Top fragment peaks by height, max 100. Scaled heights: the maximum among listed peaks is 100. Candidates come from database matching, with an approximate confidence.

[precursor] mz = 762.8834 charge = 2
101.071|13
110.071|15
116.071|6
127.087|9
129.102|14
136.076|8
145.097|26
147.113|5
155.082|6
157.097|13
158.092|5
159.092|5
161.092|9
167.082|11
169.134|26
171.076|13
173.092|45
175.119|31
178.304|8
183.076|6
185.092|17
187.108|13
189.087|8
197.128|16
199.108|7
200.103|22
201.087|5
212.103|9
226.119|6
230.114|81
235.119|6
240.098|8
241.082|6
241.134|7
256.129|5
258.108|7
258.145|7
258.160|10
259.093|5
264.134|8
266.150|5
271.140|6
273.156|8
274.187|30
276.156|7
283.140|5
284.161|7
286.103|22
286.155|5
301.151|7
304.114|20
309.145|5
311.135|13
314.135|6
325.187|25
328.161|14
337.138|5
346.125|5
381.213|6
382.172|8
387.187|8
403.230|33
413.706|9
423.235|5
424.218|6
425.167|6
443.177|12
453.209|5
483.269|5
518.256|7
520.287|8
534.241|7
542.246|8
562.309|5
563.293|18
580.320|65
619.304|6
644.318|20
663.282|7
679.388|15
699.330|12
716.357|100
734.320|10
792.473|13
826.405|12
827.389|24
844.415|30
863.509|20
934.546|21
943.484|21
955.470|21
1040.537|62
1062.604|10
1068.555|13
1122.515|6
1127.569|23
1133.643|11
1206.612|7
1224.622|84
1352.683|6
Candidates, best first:
1. TAGAPSPVQPTDEVR | 99%
Formula: C64H105N19O24
Theoretical neutral mass: 1523.7580 Da
Precursor mass error: -3.8 ppm
Cleavage: one end was not made by the enzyme
Residues the ladder does not order: T1-A2
Interpreted peaks: 175.119 [y(1)]; 274.187 [y(2)]; 403.230 [y(3)]; 518.256 [y(4)]; 619.304 [y(5)]; 716.357 [y(6)]; 844.415 [y(7)]; 943.484 [y(8)]; 1040.537 [y(9)]; 1127.569 [y(10)]; 1224.622 [y(11)]; 1352.683 [y(13)]; 173.092 [b(2)]; 230.114 [b(3)]; 301.151 [b(4)]; 158.092 [y(1)-17]; 699.330 [y(6)-17]; 826.405 [y(7)-18]; 827.389 [y(7)-17]; 413.706 [y(7)-18(2+)]; 1206.612 [y(11)-18]; 155.082 [b(2)-18]; 212.103 [b(3)-18]; 283.140 [b(4)-18]; 145.097 [a(2)]; 273.156 [a(4)]; 157.097 [internal PS-28]; 167.082 [internal PS-18]; 169.134 [internal PV-28]; 185.092 [internal PS]; 197.128 [internal PV]; 199.108 [internal PT]; 200.103 [internal AGA]; 226.119 [internal QP]; 256.129 [internal APS]; 266.150 [internal SPV-18]; 284.161 [internal SPV]; 314.135 [internal PTD]; 325.187 [internal PVQ]; 346.125 [internal TDE]; 381.213 [internal PSPV]; 443.177 [internal PTDE]; 542.246 [internal PTDEV]; 101.071 [imm Q]

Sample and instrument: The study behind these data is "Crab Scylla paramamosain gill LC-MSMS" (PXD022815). The sample was taken from Scylla paramamosain. Digestion: trypsin. The mass spectrometer used was Orbitrap Fusion Lumos, with HCD as the fragmentation method.